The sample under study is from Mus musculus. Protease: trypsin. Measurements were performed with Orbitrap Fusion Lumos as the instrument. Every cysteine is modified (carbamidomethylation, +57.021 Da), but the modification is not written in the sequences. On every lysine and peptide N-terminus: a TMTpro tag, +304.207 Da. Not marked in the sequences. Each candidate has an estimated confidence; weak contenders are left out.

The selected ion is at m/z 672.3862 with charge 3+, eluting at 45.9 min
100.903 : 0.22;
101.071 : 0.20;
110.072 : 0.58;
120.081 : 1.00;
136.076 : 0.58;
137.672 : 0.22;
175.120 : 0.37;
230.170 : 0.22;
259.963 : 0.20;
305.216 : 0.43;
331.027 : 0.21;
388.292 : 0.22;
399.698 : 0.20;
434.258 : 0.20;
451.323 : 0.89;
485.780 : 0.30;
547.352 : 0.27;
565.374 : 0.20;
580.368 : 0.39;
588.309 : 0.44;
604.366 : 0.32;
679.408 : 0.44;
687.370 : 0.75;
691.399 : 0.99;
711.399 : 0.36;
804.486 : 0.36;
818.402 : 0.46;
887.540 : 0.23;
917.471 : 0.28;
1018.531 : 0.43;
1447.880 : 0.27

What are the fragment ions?
691.40 -> b4, 451.32 -> y1, 305.22 -> intact tag, 580.37 -> y2, 711.40 -> y3, 804.49 -> b5, 604.37 -> b3, 547.35 -> b2, 434.26 -> b1

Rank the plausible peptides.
{"ELGSLTTANLMEK": "almost certain, 99%"}

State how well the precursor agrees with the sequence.
Theoretical m/z = 672.3828, thus error = +5.1 ppm.